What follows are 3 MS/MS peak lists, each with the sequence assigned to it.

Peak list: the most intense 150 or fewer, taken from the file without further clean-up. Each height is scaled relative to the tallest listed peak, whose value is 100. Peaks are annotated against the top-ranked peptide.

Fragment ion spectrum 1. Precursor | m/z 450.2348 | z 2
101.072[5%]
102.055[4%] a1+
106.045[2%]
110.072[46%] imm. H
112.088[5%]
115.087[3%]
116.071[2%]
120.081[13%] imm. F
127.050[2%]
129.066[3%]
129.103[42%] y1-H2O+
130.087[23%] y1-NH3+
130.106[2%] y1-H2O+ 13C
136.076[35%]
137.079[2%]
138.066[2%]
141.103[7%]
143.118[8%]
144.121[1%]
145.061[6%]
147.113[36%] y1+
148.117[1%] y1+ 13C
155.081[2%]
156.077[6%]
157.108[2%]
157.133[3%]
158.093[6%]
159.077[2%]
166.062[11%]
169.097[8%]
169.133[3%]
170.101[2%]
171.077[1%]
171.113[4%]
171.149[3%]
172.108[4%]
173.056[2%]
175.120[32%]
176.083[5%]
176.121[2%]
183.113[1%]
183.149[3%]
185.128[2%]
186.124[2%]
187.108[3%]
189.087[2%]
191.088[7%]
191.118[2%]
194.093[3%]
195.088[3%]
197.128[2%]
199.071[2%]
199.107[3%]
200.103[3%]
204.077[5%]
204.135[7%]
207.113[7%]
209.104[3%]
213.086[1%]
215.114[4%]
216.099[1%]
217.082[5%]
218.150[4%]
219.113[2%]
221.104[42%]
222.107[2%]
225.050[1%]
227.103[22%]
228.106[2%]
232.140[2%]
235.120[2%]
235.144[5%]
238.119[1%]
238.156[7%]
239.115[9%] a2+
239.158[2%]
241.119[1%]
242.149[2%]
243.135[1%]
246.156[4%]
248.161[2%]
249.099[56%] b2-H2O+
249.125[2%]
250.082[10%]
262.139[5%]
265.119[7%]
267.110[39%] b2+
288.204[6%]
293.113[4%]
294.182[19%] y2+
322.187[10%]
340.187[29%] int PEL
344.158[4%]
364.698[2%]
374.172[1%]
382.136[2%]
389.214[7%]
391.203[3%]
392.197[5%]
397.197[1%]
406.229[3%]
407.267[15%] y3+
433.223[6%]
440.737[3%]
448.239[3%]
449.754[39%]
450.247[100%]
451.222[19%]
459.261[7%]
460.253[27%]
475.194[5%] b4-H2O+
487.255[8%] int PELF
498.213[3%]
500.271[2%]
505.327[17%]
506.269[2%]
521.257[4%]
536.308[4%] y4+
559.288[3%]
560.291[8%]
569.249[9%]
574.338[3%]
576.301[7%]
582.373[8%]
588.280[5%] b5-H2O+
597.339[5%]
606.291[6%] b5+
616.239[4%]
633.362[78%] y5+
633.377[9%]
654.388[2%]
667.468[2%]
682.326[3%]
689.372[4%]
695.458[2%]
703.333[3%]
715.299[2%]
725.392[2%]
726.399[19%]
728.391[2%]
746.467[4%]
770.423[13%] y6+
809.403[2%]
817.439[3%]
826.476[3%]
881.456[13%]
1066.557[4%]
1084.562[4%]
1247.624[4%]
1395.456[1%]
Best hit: EHPELFK, high, 99%
From protein: FeS cluster assembly protein SufB (sufB, A0ABY3Z8R3); Observed mass: 898.455 Da; Order taken from the database: none

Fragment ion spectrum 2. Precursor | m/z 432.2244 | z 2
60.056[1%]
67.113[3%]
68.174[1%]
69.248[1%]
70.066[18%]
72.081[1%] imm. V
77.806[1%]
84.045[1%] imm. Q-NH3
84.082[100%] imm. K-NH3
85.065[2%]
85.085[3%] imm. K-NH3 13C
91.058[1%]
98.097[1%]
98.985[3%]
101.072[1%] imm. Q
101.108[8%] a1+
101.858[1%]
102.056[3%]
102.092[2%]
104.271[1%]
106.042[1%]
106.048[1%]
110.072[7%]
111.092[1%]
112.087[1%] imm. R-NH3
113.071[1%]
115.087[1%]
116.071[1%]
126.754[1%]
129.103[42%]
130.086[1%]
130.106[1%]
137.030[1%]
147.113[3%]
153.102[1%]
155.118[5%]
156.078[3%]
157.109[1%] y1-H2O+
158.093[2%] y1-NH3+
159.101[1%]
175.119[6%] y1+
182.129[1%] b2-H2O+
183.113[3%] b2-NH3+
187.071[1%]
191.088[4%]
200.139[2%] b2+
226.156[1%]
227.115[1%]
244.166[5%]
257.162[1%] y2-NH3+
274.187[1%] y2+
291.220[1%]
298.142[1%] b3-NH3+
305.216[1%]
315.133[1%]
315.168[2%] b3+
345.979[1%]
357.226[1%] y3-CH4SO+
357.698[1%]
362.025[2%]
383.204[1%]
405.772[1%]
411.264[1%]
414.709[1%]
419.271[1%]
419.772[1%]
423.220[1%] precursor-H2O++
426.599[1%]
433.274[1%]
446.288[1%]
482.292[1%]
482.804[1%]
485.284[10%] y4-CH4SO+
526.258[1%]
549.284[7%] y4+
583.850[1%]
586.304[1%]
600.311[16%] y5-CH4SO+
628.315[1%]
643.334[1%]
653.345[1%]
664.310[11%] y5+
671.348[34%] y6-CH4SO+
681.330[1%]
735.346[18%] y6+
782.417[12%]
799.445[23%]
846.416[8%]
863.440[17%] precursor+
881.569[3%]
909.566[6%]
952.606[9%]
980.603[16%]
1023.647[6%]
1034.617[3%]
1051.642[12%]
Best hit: KADQM[+15.9949]VR, fairly high, 90%
From protein: Large ribosomal subunit protein uL1 (rplA, A0ABY3Z420); Observed mass: 862.434 Da; Order taken from the database: Q4-M5

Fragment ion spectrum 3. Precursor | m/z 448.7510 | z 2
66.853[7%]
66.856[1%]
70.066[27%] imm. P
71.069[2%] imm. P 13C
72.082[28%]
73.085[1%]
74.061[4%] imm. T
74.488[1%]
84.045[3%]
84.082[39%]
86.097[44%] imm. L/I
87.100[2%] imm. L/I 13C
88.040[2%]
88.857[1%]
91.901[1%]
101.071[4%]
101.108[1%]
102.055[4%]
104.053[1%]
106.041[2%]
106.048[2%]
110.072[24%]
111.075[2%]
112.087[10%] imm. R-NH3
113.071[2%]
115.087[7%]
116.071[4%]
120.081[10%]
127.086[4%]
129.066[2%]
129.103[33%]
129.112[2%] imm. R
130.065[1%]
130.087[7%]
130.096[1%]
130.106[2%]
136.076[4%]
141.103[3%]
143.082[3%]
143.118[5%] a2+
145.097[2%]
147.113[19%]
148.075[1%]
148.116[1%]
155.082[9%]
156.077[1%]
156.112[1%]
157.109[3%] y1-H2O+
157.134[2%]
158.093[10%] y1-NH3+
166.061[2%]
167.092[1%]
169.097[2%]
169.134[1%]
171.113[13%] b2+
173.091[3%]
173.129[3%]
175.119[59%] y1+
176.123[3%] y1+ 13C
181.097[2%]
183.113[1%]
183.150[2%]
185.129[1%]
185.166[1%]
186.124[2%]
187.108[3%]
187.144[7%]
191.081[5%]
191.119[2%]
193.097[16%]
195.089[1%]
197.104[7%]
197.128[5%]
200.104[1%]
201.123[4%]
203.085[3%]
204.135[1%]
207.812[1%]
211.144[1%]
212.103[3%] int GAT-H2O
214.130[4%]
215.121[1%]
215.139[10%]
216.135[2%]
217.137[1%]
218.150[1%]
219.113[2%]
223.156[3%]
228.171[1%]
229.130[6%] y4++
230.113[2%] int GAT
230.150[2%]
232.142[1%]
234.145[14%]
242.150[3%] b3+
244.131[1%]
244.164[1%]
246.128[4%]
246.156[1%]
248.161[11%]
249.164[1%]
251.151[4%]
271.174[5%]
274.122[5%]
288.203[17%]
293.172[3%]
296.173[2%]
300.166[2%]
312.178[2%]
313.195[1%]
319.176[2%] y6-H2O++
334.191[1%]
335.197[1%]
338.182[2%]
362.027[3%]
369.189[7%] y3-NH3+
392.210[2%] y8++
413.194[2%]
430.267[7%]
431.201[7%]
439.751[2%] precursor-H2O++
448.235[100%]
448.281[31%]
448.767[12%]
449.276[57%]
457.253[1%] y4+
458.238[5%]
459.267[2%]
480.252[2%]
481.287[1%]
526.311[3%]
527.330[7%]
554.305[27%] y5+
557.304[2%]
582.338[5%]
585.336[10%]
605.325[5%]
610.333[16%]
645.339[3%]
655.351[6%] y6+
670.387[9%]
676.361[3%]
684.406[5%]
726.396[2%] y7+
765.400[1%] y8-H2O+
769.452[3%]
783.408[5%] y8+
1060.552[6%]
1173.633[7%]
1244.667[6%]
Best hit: LGATPANPR, high, 99%
From protein: Molecular chaperone Hsp90 (SRIMR7_16025, A0ABY3Z5E6); Observed mass: 895.487 Da; Order taken from the database: A6-P8

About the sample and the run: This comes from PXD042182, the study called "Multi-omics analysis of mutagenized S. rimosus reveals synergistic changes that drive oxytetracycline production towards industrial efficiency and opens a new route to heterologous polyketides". Source species: Streptomyces rimosus subsp. rimosus. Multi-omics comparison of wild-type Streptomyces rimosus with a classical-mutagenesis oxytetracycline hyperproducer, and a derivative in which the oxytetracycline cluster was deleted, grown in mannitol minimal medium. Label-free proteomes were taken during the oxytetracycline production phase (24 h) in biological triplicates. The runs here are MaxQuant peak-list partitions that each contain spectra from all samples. Experimental condition: material: cells. The enzyme used for digestion was trypsin. Acquisition instrument: Q Exactive HF. Processing: isotope clusters collapsed and converted to charge 1; other peaks left as measured.